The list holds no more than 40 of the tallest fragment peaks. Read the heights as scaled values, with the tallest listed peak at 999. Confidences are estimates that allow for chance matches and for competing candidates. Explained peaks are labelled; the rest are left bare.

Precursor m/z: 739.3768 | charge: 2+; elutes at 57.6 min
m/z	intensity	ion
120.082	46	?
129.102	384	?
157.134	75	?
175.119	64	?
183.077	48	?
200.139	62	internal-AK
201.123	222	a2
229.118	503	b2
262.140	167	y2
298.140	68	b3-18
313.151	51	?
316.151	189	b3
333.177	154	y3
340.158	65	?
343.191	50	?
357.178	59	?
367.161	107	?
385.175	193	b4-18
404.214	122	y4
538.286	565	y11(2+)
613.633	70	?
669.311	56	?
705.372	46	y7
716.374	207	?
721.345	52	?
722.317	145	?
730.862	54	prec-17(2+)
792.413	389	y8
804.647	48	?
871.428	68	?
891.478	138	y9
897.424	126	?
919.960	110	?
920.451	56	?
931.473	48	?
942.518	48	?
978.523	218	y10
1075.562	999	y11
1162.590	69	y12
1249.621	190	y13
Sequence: LDSSPSVSSTLAAKD (99%)
Theoretical neutral mass: 1476.7308 Da
Intensity explained: 69%
Bond coverage: 10 of 14
Measured neutral mass: 1476.739 Da
Order not fixed by the main ion series: L1-D2, S9-L11, K14-D15

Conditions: Sample species: Homo sapiens. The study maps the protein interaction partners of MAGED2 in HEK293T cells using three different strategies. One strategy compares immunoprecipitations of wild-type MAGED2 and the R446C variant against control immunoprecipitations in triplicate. Fragmentation was done with HCD.